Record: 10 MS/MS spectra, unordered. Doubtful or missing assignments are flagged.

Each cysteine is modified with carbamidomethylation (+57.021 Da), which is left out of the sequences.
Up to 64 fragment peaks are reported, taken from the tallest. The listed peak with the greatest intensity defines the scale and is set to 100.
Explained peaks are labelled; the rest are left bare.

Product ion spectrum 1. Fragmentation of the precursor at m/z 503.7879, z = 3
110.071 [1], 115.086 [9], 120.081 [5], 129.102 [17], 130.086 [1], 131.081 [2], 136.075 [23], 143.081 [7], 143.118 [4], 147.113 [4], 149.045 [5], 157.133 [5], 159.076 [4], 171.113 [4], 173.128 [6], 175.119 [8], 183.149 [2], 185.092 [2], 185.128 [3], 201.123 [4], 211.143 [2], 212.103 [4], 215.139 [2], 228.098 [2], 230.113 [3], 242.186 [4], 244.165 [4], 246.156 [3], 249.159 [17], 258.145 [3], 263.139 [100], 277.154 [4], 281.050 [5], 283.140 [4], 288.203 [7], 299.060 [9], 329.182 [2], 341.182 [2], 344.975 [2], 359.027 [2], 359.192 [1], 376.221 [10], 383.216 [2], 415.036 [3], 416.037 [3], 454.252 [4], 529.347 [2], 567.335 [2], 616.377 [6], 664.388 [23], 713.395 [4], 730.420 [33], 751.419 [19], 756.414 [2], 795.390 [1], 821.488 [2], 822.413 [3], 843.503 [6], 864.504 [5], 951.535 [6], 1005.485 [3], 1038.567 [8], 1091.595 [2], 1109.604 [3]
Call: unknown

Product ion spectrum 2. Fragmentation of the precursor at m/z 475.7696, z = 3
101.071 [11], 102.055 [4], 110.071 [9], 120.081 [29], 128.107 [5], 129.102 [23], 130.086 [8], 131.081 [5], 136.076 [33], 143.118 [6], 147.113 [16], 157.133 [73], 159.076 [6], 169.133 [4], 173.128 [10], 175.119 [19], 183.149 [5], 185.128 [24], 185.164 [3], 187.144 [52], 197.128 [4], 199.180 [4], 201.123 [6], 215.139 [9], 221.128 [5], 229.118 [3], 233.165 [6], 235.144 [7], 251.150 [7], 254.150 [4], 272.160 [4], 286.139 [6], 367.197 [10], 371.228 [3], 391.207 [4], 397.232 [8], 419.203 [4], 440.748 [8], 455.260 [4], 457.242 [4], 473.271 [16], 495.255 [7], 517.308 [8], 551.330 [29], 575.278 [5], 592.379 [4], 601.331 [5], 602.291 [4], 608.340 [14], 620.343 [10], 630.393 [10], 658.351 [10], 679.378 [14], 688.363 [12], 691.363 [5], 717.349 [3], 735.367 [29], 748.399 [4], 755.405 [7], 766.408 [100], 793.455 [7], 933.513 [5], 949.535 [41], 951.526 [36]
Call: none found

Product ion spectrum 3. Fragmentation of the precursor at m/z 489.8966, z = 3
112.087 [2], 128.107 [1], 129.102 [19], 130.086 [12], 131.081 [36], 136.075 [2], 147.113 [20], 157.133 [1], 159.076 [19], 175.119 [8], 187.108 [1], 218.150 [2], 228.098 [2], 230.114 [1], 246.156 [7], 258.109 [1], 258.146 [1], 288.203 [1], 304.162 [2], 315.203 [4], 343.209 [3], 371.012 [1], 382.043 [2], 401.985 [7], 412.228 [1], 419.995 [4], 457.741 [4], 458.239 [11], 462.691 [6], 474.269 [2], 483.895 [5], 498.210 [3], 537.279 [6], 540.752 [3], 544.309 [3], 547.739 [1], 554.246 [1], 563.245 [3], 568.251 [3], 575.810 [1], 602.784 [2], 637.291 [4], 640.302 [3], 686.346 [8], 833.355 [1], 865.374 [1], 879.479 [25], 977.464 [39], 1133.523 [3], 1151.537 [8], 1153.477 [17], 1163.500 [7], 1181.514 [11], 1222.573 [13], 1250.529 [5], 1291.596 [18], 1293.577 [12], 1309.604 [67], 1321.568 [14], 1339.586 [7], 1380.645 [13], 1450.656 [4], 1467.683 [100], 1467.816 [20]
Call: none found

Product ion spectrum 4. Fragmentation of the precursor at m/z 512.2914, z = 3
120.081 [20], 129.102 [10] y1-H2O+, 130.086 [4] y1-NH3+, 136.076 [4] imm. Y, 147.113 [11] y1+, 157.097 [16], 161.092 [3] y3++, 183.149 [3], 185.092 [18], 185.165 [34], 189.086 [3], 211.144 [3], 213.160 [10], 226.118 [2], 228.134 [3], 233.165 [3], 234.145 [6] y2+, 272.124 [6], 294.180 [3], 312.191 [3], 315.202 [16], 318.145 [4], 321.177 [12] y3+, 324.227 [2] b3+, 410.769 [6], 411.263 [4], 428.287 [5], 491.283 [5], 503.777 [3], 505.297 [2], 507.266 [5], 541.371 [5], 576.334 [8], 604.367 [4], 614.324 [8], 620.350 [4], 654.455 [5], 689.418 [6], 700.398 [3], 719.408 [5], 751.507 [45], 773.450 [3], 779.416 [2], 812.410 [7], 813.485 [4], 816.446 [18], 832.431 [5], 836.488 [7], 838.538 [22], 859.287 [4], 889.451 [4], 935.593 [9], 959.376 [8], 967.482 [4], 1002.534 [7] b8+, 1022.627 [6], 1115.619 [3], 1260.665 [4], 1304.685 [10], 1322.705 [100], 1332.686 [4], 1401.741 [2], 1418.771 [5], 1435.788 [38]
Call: LLPMLDRYVLSSK
P(correct): 0.40

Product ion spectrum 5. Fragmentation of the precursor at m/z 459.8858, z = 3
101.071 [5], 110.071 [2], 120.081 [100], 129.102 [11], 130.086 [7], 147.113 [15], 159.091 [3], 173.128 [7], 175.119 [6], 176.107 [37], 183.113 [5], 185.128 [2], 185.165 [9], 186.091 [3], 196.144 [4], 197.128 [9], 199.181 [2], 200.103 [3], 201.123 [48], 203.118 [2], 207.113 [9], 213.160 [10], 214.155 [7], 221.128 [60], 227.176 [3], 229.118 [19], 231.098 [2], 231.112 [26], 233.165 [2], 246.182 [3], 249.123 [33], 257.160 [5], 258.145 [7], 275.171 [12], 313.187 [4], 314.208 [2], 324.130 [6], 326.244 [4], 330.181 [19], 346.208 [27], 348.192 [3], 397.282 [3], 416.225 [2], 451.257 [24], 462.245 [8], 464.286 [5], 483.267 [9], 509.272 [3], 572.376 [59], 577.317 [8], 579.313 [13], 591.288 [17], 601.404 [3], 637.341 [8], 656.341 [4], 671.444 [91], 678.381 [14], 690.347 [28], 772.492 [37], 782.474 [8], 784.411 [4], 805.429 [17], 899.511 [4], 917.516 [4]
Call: no reliable match

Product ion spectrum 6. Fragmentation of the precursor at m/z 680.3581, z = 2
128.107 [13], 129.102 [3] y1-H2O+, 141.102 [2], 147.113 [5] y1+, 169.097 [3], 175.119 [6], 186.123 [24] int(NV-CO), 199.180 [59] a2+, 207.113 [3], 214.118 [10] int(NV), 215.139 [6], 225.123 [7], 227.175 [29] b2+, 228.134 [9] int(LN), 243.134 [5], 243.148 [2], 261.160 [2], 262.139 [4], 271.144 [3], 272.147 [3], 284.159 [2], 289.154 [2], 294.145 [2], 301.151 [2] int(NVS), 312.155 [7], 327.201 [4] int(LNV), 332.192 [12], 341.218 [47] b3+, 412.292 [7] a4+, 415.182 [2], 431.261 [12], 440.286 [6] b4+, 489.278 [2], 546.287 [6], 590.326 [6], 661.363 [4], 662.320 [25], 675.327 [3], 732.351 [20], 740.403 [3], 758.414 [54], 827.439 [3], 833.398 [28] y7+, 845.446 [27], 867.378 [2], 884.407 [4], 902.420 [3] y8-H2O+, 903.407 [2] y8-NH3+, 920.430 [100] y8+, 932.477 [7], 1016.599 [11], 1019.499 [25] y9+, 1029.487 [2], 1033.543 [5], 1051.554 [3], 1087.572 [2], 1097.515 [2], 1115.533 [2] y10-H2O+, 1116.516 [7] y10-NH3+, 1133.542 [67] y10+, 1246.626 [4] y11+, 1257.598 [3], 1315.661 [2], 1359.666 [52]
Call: LLNVSADDQKEK
P(correct): 0.75

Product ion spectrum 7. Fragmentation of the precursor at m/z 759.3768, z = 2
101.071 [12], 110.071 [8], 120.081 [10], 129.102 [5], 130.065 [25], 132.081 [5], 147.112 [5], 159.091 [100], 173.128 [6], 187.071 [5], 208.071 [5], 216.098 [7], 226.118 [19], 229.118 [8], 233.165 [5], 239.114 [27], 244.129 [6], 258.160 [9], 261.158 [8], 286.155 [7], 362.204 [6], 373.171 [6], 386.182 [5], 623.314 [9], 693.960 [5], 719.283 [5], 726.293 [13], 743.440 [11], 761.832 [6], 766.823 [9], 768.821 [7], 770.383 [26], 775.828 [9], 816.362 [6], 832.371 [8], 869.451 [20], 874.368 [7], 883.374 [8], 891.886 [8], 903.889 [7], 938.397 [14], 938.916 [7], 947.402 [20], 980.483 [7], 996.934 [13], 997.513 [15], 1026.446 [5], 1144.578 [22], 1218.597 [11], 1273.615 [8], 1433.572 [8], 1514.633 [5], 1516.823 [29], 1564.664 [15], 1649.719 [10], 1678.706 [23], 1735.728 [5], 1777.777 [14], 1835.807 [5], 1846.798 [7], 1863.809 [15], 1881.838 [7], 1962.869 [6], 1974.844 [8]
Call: unidentified

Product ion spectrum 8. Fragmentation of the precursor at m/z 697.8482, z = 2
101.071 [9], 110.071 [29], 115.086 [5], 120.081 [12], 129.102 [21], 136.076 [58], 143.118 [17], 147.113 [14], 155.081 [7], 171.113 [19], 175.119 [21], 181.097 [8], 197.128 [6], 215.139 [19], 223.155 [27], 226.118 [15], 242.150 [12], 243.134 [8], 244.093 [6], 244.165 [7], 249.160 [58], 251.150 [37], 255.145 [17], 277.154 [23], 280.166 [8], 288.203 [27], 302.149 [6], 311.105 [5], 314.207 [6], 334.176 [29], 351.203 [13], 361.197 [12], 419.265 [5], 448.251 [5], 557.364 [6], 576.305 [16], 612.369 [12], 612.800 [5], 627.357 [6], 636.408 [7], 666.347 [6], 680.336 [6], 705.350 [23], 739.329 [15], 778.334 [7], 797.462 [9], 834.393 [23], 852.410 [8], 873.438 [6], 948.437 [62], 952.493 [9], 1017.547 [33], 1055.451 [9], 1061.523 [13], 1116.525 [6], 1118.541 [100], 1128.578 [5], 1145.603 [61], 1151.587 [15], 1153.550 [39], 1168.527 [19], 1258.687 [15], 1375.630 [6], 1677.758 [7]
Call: not identified

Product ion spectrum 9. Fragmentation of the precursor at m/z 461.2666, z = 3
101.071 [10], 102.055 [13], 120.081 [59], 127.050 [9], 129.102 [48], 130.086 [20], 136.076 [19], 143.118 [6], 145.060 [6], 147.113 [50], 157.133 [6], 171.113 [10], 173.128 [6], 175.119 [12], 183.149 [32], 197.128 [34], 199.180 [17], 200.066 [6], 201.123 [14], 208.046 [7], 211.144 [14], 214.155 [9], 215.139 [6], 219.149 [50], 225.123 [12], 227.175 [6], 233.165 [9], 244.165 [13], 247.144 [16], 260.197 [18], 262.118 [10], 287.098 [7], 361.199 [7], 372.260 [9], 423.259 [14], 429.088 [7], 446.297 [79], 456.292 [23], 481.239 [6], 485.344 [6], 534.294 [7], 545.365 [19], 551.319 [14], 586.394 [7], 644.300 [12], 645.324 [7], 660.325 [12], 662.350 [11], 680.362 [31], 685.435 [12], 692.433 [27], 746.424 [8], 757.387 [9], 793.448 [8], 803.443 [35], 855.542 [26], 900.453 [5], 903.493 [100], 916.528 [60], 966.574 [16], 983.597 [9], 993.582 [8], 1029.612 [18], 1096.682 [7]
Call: unidentified

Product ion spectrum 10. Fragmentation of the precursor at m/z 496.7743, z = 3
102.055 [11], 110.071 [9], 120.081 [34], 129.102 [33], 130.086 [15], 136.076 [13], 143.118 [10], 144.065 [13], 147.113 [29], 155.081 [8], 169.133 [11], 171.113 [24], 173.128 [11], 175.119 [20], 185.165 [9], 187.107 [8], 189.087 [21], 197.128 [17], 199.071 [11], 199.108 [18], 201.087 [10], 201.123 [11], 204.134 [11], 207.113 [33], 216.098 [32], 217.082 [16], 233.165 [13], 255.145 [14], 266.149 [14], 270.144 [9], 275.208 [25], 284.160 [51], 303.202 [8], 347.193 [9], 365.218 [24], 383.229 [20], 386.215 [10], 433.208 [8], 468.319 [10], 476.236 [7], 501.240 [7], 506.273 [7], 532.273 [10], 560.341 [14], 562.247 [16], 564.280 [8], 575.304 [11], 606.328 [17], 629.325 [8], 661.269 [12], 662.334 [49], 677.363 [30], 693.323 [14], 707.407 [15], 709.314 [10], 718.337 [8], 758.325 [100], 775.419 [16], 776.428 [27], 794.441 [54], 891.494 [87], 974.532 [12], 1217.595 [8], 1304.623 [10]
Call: not identified

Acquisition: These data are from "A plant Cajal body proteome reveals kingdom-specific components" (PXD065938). The sample was sourced from Nicotiana benthamiana. The protease used was trypsin. Fragments with a clear isotope pattern were recalculated as singly charged ions.